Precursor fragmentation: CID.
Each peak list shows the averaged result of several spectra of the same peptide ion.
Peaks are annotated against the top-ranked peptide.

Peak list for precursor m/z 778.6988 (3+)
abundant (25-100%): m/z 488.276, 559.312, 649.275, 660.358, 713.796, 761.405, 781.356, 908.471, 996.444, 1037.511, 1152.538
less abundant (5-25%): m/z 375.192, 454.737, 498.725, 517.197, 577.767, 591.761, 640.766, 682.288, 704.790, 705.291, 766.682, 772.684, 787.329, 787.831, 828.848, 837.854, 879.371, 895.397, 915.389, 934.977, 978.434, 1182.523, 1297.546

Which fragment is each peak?
375.192 = y3, 488.276 = y4, 559.312 = y5, 660.358 = y6, 761.405 = y7, 908.471 = y8, 454.737 = y8²⁺, 1037.511 = y9, 1152.538 = y10, 682.288 = b6, 781.356 = b7, 895.397 = b8, 996.444 = b9, 498.725 = b9²⁺, 1182.523 = b10, 591.761 = b10²⁺, 1297.546 = b11, 649.275 = b11²⁺, 713.796 = b12²⁺, 787.329 = b13²⁺, 837.854 = b14²⁺, 978.434 = b9-H2O, 640.766 = b11-NH3²⁺, 704.790 = b12-H2O²⁺, 828.848 = b14-H2O²⁺, 879.371 = b15-H2O²⁺, 915.389 = b16-NH3²⁺, 772.684 = parent-H2O³⁺, 517.197 = internal NTWD, 705.291 = b12-H2O²⁺+i, 787.831 = b13²⁺+i

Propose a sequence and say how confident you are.
1) DAC(cam)VHVVNTWDEFTTALNNK, 0.99

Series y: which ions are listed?
y3, y4, y5, y6, y7, y8, y9 and y10.

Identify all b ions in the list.
b6, b7, b8, b9, b10, b11, b12, b13 and b14.

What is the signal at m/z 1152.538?
The signal at m/z 1152.538 corresponds to y10, namely the last 10 residues (DEFTTALNNK), charge 1+.